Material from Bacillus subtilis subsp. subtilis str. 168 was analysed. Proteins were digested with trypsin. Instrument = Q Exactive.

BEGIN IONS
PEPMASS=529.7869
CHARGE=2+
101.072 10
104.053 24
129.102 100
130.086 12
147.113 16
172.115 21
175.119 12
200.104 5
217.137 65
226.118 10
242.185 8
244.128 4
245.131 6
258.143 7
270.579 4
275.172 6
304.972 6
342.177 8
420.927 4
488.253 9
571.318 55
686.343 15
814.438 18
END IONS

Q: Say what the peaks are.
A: y1 = 147.113; y2 = 275.172; y5 = 571.318; y6 = 686.343; y7 = 814.438; b2 = 245.131; b4 = 488.253; y1-H2O = 129.102; y1-NH3 = 130.086; y2-NH3 = 258.143; a2 = 217.137; internal QA = 200.104; internal PQ = 226.118; internal LK = 242.185; internal KD = 244.128; Q immonium = 101.072; M immonium = 104.053

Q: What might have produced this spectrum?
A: MLKDPQAQK (99%)

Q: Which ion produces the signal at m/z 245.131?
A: Assignment for m/z 245.131: b2, i.e. the first 2 residues (ML), charge 1+.

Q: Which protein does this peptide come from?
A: Uncharacterized protein YjlC (yjlC, O34633), residues 113 to 121.

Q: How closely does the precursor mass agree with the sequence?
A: +0.2 ppm, based on a calculated m/z of 529.7868.